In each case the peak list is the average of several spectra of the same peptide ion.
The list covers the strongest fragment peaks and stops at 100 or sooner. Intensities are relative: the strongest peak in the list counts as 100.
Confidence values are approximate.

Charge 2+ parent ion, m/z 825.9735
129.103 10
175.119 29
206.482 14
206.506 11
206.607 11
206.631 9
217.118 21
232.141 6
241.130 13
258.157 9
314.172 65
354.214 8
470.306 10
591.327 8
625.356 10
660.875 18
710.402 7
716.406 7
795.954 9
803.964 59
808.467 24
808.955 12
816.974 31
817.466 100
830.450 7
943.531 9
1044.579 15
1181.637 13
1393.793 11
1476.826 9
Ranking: {"TRLVHTLNGSGLAVGR": 0.99}
Modified residues: none | Calculated monoisotopic mass: 1649.9325 Da | Backbone bonds with an ion: 10 of 15 | Order not fixed by the main ion series: T1-R2, L3-V4, G9-L12
Peak labels:
- 175.119: y1
- 232.141: y2
- 241.130: b2-NH3
- 258.157: b2
- 354.214: b3-NH3
- 470.306: b4
- 591.327: y12^2
- 625.356: b12^2
- 660.875: b13^2
- 710.402: b14^2
- 716.406: y8
- 816.974: prec-H2O^2
- 817.466: prec-NH3^2
- 830.450: y9
- 943.531: y10
- 1044.579: y11
- 1181.637: y12
- 1393.793: y14
- 1476.826: b15

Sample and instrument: Species sampled: Escherichia coli. Frag. method: HCD.